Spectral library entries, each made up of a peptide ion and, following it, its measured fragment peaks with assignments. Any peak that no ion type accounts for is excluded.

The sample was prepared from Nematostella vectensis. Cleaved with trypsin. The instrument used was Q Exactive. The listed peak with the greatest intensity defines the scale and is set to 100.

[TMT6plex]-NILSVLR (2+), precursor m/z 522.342
175.118 [100] y1 / 230.169 [69] tag ion / 657.409 [47] b4 / 756.477 [22] b5 / 639.399 [19] b4-H2O
457.295 [19] b2 / 344.211 [18] b1 / 271.175 [18] y2-NH3 / 570.379 [16] b3 / 738.466 [16] b5-H2O
158.092 [16] y1-NH3 / 112.087 [8] imm. R-NH3 / 587.383 [8] y5 / 700.466 [8] y6 / 288.201 [8] y2
429.300 [7] a2 / 869.568 [7] b6 / 728.481 [6] a5 / 474.300 [5] y4 / 316.217 [3] a1
Certainty: 0.95

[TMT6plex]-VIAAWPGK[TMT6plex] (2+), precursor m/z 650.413
530.347 [100] y3 / 230.169 [78] tag ion / 584.394 [48] b4 / 329.237 [45] b1 / 513.357 [31] b3
442.321 [26] b2 / 301.242 [25] a1 / 716.425 [24] y4 / 770.472 [22] b5 / 376.274 [18] y1
971.583 [17] y7 / 858.498 [14] y6 / 742.477 [12] a5 / 787.462 [11] y5 / 159.091 [6] imm. W
433.295 [6] y2 / 414.327 [4] a2 / 556.399 [4] a4 / 699.400 [2] y4-NH3 / 256.164 [2] int. IAA
485.363 [2] a3 / 641.407 [2] p-H2O^2+ / 258.122 [1] int. AW / 185.127 [1] int. IA / 924.539 [1] b7
Certainty: 0.99